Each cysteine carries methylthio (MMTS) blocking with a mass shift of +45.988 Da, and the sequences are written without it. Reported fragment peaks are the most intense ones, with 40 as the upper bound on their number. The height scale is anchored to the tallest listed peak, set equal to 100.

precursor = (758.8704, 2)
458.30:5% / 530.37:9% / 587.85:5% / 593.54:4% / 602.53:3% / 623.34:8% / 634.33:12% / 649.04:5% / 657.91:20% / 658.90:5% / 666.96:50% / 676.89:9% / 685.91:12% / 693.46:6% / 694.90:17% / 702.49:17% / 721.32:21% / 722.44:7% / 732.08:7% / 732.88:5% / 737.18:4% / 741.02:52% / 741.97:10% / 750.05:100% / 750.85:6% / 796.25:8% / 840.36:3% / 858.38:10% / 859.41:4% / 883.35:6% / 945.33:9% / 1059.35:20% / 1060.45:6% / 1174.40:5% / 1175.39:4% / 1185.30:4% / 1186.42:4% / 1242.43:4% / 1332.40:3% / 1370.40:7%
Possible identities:
1. IASADNSHSGSGTGKK | 99%
Modified residues: none; Chemical formula: C60H101N21O25; Bond coverage: 12 of 15; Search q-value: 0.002; Protein's organism: Bemisia tabaci; Neutral mass: 1515.726 Da; Specificity: one end was not made by the enzyme; Residues whose order the peaks leave open: G10-T13
Labelled peaks: b5 458.30 | y11++ 530.37 | y12++ 587.85 | y13++ 623.34 | y7 634.33 | y14-H2O++ 657.91 | y14++ 666.96 | b15-H2O++ 676.89 | b15++ 685.91 | y15++ 702.49 | y8 721.32 | y8 iso1 722.44 | p-H2O++ 750.05 | b8 796.25 | y9-H2O 840.36 | y9 858.38 | y9 iso1 859.41 | b9 883.35 | y10 945.33 | y11 1059.35 | y11 iso1 1060.45 | y12 1174.40 | y12 iso1 1175.39 | b13 1185.30 | b14 1242.43 | y14 1332.40 | b15 1370.40

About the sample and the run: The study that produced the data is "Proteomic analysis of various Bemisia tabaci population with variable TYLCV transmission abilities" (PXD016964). The analysed material came from Bemisia tabaci. Sample details: material: whole adult insects; medium: cotton seedlings. The proteins underwent trypsin digestion. The mass spectrometer was LTQ Orbitrap Velos. Fragment m/z values are accurate only to about 0.5.